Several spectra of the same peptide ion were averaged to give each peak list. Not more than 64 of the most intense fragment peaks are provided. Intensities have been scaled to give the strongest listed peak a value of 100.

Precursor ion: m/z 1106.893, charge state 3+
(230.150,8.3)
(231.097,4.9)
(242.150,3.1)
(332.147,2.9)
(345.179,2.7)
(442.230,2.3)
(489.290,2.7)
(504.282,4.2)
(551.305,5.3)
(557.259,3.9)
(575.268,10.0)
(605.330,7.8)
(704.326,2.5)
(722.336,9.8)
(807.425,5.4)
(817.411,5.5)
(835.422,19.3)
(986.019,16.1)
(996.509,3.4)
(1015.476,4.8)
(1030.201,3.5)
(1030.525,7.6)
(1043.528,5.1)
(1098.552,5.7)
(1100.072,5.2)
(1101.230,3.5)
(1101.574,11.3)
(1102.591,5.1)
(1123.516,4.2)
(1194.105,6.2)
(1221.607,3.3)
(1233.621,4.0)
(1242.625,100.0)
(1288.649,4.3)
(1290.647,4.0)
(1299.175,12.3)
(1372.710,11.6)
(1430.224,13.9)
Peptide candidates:
* TETKDFLPGMLDATAGGVVQADEQLLESARR	fairly high
Modifications: none | Chemical formula: C141H232N40O50S | Theoretical neutral mass: 3317.6562 Da | Source protein: Uncharacterized Nudix hydrolase YfcD (yfcD, P65556) | Position in protein: 57-87
Peak identities: 230.150 is TK internal, 231.097 is b2, 242.150 is QL internal, 332.147 is b3, 345.179 is TKD internal, 442.230 is b4-18, 489.290 is y4, 504.282 is KDFL internal, 551.305 is y9^2, 557.259 is b5-18, 575.268 is b5, 704.326 is b6-18, 722.336 is b6, 807.425 is a7, 817.411 is b7-18, 835.422 is b7, 986.019 is y19^2, 996.509 is y28^3, 1030.201 is y29^3, 1030.525 is y29^3 isotope, 1043.528 is y20^2, 1100.072 is y21^2, 1101.230 is parent-17^3, 1101.574 is parent-17^3 isotope, 1194.105 is y23^2, 1233.621 is b11, 1242.625 is y24^2, 1299.175 is y25^2, 1372.710 is y26^2, 1430.224 is y27^2

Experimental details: The biological source of the sample is Escherichia coli. Peptide fragmentation: HCD.